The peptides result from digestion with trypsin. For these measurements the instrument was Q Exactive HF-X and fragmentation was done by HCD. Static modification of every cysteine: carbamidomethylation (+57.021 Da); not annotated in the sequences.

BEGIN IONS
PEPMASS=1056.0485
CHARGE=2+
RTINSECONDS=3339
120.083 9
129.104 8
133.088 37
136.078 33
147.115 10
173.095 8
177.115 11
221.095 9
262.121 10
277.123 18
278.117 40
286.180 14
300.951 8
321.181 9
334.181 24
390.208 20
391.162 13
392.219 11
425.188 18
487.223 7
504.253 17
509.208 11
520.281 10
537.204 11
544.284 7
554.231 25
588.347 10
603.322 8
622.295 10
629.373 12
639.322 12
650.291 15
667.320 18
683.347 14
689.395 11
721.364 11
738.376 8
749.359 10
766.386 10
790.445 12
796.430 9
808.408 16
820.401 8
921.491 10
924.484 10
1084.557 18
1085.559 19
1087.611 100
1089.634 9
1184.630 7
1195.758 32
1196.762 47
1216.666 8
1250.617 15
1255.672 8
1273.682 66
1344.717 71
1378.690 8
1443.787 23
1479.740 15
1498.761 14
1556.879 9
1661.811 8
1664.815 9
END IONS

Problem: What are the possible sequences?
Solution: YGLLNATQYYQLYQASSK - 90%

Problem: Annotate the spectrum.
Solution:
y1-H2O+ 129.104
imm(Y) 136.078
y1+ 147.115
b2+ 221.095
y3+ 321.181
b3+ 334.181
y4+ 392.219
y5+ 520.281
y9++ 544.284
y6+ 683.347
y7+ 796.430
y8+ 924.484
y10+ 1250.617
y11+ 1378.690
y12+ 1479.740
y14+ 1664.815